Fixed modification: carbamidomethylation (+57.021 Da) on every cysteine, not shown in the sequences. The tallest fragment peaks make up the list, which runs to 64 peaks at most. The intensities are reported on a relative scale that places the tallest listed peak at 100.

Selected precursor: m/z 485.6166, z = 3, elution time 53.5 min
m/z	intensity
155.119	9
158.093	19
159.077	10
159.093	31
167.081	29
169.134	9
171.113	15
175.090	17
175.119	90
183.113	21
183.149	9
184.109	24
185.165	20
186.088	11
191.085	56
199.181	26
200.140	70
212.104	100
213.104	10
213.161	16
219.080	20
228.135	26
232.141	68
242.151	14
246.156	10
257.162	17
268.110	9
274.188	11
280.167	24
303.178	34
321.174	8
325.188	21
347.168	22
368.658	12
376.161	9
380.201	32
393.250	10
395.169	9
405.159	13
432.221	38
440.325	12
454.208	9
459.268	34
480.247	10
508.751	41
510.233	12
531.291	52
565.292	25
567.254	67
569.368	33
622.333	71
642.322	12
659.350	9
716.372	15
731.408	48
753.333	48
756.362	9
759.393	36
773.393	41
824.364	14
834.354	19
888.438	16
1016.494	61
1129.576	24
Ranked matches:
- KVIVEIGGQVEQR (confidence 0.99)
Modifications: none | Formula: C63H111N19O20 | Monoisotopic mass: 1453.8253 Da | Error: +1.8 ppm | Cleavages seen: 9 of 12 | Observed mass: 1453.828 Da | Order not fixed by the main ion series: K1-V4
Ion assignments:
158.093 → y1-NH3
175.119 → y1
228.135 → int IGG
303.178 → y2
321.174 → y5-H2O++
432.221 → y3
440.325 → b4
531.291 → y4
569.368 → b5
642.322 → y5-NH3
659.350 → y5
716.372 → y6
756.362 → y7-NH3
773.393 → y7

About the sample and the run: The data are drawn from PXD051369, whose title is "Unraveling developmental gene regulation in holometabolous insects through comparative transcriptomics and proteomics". Organism(s): Bombyx mori. Conditions of this sample: material: whole animal; time: pupa, day 3 post-pupation; stage: pupa. Protease: trypsin. Run on Orbitrap Exploris 480, fragmented with HCD.